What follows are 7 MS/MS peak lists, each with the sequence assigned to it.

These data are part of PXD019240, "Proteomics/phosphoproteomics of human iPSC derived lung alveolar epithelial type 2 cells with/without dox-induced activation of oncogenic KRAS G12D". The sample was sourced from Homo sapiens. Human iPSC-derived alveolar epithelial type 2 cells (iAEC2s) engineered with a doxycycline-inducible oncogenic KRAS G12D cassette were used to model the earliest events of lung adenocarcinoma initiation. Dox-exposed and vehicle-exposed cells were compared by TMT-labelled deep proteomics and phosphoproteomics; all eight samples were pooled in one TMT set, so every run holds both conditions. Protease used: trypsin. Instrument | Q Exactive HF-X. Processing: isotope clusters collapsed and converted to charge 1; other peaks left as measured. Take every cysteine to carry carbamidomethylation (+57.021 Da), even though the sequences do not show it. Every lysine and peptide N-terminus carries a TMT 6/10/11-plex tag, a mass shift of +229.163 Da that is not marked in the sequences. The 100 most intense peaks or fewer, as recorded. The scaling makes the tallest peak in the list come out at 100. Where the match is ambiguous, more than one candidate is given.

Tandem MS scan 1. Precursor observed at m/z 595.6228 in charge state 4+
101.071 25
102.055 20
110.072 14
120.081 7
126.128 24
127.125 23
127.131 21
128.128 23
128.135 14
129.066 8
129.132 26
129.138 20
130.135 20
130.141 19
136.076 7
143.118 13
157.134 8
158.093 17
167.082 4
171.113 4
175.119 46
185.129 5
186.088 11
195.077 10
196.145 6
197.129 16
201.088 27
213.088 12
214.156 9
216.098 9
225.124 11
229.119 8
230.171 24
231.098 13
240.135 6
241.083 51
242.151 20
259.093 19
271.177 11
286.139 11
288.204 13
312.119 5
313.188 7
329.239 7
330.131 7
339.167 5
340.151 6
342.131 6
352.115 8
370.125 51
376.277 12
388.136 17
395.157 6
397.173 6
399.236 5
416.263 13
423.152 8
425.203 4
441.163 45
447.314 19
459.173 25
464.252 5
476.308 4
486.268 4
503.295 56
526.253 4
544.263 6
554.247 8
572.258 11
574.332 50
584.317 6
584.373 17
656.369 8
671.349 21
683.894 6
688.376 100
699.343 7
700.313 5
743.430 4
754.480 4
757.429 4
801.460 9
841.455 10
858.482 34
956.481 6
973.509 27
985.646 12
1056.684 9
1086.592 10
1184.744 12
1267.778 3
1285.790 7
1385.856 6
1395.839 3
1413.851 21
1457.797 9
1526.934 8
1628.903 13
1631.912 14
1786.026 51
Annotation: 376.28 -> y1 +K; 447.31 -> y2 +A; 584.37 -> y3 +H; 754.48 -> y5 +GL; 985.65 -> b5; 1056.68 -> b6 +A; 1184.74 -> b7 +Q; 1285.79 -> b8 +T; 1413.85 -> b9 +Q; 1526.93 -> b10 +L; 1267.78 -> b8-18; 1395.84 -> b9-18; 1385.86 -> a9; 101.07 -> imm Q; 110.07 -> imm H; 230.17 -> intact tag; 126.13 -> reporter; 127.13 -> reporter; 127.13 -> reporter; 128.13 -> reporter; 128.14 -> reporter; 129.13 -> reporter; 129.14 -> reporter; 130.14 -> reporter; 130.14 -> reporter
Top hit: GLLKDAQTQLVGLHAK, high, 90%

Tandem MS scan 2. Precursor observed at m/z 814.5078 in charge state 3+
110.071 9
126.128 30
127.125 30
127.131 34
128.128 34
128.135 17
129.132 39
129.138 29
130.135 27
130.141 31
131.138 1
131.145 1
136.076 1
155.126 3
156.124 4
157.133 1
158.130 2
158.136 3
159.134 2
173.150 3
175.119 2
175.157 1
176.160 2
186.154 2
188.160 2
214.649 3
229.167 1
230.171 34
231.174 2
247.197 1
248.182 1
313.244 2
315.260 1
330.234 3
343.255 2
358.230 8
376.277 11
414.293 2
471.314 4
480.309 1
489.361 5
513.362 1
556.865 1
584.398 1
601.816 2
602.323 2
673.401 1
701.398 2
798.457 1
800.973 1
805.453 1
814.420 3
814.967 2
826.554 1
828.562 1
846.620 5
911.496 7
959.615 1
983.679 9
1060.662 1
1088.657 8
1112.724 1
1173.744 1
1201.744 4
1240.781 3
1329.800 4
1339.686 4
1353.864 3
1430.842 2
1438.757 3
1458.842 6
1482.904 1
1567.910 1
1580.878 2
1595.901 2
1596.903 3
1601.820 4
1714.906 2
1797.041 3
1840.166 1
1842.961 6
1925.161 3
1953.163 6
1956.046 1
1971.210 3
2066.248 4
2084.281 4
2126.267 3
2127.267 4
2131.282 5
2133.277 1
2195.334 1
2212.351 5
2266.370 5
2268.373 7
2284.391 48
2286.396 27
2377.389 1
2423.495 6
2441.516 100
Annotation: 376.28 -> y1 +K; 489.36 -> y2 +I; 846.62 -> y3 +K; 983.68 -> y4 +H; 1112.72 -> y5 +E; 556.87 -> y5(2+); 1240.78 -> y6 +Q; 1353.86 -> y7 +I; 1482.90 -> y8 +E; 1840.17 -> y9 +K; 1971.21 -> y10 +M; 2084.28 -> y11 +I; 358.23 -> b1 +Q; 471.31 -> b2 +I; 959.62 -> b4 +MK; 480.31 -> b4(2+); 1088.66 -> b5 +E; 1201.74 -> b6 +I; 1329.80 -> b7 +Q; 1458.84 -> b8 +E; 1595.90 -> b9 +H; 798.46 -> b9(2+); 1953.16 -> b10 +K; 2066.25 -> b11 +I; 330.23 -> a1; 1060.66 -> a5; 1173.74 -> a6; 1430.84 -> a8; 1567.91 -> a9; 1925.16 -> a10; 2441.52 -> prec; 110.07 -> imm H; 230.17 -> intact tag; 126.13 -> reporter; 127.13 -> reporter; 127.13 -> reporter; 128.13 -> reporter; 128.14 -> reporter; 129.13 -> reporter; 129.14 -> reporter; 130.14 -> reporter; 130.14 -> reporter; 131.14 -> reporter; 131.15 -> reporter; 231.17 -> intact tag iso1
Top hit: QIMKEIQEHKIK, very high, 99%

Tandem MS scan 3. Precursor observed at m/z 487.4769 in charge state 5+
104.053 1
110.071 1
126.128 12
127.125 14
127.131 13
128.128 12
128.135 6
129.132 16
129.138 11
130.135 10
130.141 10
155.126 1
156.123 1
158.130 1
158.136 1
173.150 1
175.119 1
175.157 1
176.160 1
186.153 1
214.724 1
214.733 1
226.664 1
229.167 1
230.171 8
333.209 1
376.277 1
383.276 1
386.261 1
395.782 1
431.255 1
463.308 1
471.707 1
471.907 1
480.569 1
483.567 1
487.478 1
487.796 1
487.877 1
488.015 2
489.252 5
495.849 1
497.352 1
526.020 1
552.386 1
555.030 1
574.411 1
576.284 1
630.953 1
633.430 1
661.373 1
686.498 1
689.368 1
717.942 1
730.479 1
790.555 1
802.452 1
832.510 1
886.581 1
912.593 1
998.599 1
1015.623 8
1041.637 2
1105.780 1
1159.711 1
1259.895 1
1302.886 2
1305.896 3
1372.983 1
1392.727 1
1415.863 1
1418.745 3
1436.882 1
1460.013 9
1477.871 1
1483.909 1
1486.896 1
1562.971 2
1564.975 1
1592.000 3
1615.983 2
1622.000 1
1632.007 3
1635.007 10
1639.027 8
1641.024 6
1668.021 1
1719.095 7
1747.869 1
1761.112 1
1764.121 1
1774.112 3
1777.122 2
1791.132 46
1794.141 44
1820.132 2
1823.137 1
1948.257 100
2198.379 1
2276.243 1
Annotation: 175.12 -> y1 +R; 633.43 -> y3 +KT; 730.48 -> y4 +P; 886.58 -> y5 +R; 1015.62 -> y6 +E; 1392.73 -> y9 +MMD; 1747.87 -> y12 +PEE; 686.50 -> b2 +VK; 912.59 -> b4 +PE; 1041.64 -> b5 +E; 1418.75 -> b8 +MMD; 998.60 -> y6-17; 383.28 -> b3-18(2+); 487.48 -> prec(5+); 104.05 -> imm M; 230.17 -> intact tag; 126.13 -> reporter; 127.13 -> reporter; 127.13 -> reporter; 128.13 -> reporter; 128.14 -> reporter; 129.13 -> reporter; 129.14 -> reporter; 130.14 -> reporter; 130.14 -> reporter
Top hit: VKPEEMMDERPKTR, high, 90%

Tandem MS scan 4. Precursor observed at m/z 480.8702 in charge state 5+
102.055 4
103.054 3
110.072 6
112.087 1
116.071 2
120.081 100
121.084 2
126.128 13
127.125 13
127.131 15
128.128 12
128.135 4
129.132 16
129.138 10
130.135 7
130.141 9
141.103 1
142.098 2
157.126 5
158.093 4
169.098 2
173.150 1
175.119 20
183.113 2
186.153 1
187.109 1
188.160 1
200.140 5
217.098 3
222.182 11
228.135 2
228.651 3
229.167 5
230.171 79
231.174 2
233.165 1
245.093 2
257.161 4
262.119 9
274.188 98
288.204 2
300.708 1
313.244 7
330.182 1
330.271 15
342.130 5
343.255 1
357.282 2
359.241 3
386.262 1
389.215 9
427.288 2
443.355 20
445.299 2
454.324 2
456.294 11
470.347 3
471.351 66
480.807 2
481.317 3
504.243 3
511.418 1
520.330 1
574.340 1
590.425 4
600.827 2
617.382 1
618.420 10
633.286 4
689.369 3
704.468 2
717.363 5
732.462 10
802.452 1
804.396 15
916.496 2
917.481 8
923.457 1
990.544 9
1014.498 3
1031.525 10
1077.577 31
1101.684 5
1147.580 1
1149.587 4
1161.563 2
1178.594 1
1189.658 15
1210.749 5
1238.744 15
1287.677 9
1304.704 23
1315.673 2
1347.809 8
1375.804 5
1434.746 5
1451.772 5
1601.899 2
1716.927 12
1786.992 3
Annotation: 175.12 -> y1 +R; 288.20 -> y2 +L; 359.24 -> y3 +A; 456.29 -> y4 +P; 228.65 -> y4(2+); 343.26 -> b1 +L; 1101.68 -> b5; 1238.74 -> b6 +H; 1375.80 -> b7 +H; 1601.90 -> b9 +PE; 1716.93 -> b10 +D; 158.09 -> y1-17; 1210.75 -> a6; 1347.81 -> a7; 102.06 -> imm E; 110.07 -> imm H; 112.09 -> imm R-17; 230.17 -> intact tag; 126.13 -> reporter; 127.13 -> reporter; 127.13 -> reporter; 128.13 -> reporter; 128.14 -> reporter; 129.13 -> reporter; 129.14 -> reporter; 130.14 -> reporter; 130.14 -> reporter; 231.17 -> intact tag iso1
Top hit: LWNTKHHPEDVEPALR, high, 90%

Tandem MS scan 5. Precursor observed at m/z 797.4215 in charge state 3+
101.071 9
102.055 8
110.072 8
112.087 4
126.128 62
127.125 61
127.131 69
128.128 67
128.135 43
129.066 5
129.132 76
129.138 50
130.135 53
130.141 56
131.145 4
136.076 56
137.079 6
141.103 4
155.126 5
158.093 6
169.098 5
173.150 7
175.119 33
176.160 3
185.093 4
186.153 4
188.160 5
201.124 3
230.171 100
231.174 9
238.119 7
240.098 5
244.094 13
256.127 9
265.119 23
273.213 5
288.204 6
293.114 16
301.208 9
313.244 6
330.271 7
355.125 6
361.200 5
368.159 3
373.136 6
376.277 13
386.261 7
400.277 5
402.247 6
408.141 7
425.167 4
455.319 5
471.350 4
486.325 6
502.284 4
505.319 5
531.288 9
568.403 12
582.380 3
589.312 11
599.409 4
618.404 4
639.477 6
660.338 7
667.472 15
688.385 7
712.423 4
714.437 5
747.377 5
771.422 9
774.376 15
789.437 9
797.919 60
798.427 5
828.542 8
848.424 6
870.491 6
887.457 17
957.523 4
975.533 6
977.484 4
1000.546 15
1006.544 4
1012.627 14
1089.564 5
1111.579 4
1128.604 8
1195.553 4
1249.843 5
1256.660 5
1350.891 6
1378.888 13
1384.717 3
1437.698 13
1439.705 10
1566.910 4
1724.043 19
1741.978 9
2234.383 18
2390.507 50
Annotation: 175.12 -> y1 +R; 660.34 -> y7; 747.38 -> y8 +S; 848.42 -> y9 +T; 1089.56 -> y11 +IQ; 502.28 -> b3 +NSA; 589.31 -> b4 +S; 688.39 -> b5 +V; 789.44 -> b6 +T; 975.53 -> b8 +VS; 158.09 -> y1-17; 771.42 -> b6-18; 870.49 -> b7-18; 957.52 -> b8-18; 101.07 -> imm Q; 112.09 -> imm R-17; 230.17 -> intact tag; 126.13 -> reporter; 127.13 -> reporter; 127.13 -> reporter; 128.13 -> reporter; 128.14 -> reporter; 129.13 -> reporter; 129.14 -> reporter; 130.14 -> reporter; 130.14 -> reporter; 131.15 -> reporter; 231.17 -> intact tag iso1
Top hit: NSASVTVSPASAIQTSAGATANR, high, 90%

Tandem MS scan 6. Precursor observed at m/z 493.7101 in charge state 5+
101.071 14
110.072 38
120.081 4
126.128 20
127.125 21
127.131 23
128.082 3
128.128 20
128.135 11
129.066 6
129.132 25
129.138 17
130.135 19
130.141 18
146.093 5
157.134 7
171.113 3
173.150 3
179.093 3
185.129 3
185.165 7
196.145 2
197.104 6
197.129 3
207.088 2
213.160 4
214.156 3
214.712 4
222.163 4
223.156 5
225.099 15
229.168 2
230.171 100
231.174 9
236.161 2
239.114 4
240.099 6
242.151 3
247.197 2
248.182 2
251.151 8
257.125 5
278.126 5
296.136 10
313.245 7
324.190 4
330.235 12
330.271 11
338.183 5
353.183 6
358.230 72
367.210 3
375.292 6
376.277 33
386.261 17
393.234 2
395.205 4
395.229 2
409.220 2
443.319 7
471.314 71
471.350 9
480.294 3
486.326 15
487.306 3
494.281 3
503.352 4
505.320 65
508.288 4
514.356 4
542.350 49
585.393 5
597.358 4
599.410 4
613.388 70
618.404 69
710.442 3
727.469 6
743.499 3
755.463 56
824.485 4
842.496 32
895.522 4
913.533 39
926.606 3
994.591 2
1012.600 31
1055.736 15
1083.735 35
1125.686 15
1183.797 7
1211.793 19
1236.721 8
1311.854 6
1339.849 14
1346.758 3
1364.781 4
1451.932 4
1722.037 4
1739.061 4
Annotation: 376.28 -> y1 +K; 505.32 -> y2 +E; 618.40 -> y3 +L; 755.46 -> y4 +H; 842.50 -> y5 +S; 913.53 -> y6 +A; 1012.60 -> y7 +V; 1125.69 -> y8 +L; 1739.06 -> y11 +KQQ; 358.23 -> b1 +Q; 471.31 -> b2 +L; 542.35 -> b3 +A; 613.39 -> b4 +A; 1083.74 -> b6 +LK; 1211.79 -> b7 +Q; 1339.85 -> b8 +Q; 487.31 -> y2-18; 824.49 -> y5-18; 895.52 -> y6-18; 994.59 -> y7-18; 1236.72 -> y9-17; 1364.78 -> y10-17; 1722.04 -> y11-17; 330.24 -> a1; 443.32 -> a2; 514.36 -> a3; 585.39 -> a4; 1055.74 -> a6; 1183.80 -> a7; 1311.85 -> a8; 157.13 -> int. LA-28; 171.11 -> int. VA; 185.13 -> int. LA; 185.17 -> int. LV-28; 197.10 -> int. SH-28; 207.09 -> int. SH-18; 213.16 -> int. LV; 214.16 -> int. QL-28; 223.16 -> int. HL-28; 225.10 -> int. SH; 242.15 -> int. QL; 251.15 -> int. HL; 257.13 -> int. QQ; 278.13 -> int. ASH-18; 296.14 -> int. ASH; 338.18 -> int. SHL; 395.21 -> int. VASH; 409.22 -> int. ASHL; 471.35 -> int. LK; 486.33 -> int. KQ; 599.41 -> int. LKQ; 727.47 -> int. LKQQ; 101.07 -> imm Q; 110.07 -> imm H; 230.17 -> intact tag; 126.13 -> reporter; 127.13 -> reporter; 127.13 -> reporter; 128.13 -> reporter; 128.14 -> reporter; 129.13 -> reporter; 129.14 -> reporter; 130.14 -> reporter; 130.14 -> reporter; 231.17 -> intact tag iso1
Top hit: QLAALKQQLVASHLEK, very high, 99%

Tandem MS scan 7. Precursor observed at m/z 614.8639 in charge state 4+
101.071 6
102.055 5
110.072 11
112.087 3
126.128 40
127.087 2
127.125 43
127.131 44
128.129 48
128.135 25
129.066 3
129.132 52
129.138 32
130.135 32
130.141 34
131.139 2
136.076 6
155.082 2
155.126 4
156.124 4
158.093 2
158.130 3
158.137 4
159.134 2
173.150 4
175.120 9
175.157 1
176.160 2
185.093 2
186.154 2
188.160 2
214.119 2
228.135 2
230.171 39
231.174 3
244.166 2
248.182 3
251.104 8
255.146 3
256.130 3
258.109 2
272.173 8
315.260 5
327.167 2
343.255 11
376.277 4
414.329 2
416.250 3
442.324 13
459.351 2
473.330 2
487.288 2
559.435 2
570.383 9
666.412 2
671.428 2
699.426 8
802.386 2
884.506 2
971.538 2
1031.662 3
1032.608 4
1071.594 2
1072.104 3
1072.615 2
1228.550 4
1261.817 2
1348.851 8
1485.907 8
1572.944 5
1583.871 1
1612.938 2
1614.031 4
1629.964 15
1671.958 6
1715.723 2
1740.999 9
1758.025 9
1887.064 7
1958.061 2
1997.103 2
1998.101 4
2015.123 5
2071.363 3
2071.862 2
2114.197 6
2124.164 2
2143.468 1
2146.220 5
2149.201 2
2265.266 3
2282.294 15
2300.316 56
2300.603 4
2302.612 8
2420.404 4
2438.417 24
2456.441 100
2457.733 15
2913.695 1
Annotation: 175.12 -> y1 +R; 272.17 -> y2 +P; 1261.82 -> y6; 1348.85 -> y7 +S; 1485.91 -> y8 +H; 1572.94 -> y9 +S; 1629.96 -> y10 +G; 1758.03 -> y11 +Q; 1887.06 -> y12 +E; 2015.12 -> y13 +Q; 2114.20 -> y14 +V; 343.26 -> b1 +L; 442.32 -> b2 +V; 570.38 -> b3 +Q; 699.43 -> b4 +E; 884.51 -> b6 +QG; 971.54 -> b7 +S; 158.09 -> y1-17; 255.15 -> y2-17; 666.41 -> y7-17(2+); 1612.94 -> y10-17; 1741.00 -> y11-17; 1997.10 -> y13-18; 1998.10 -> y13-17; 315.26 -> a1; 414.33 -> a2; 671.43 -> a4; 2456.44 -> prec; 101.07 -> imm Q; 102.06 -> imm E; 110.07 -> imm H; 112.09 -> imm R-17; 230.17 -> intact tag; 126.13 -> reporter; 127.13 -> reporter; 127.13 -> reporter; 128.13 -> reporter; 128.14 -> reporter; 129.13 -> reporter; 129.14 -> reporter; 130.14 -> reporter; 130.14 -> reporter; 131.14 -> reporter; 231.17 -> intact tag iso1
Top hit: LVQEQGSHSKFQKPR, very high, 99%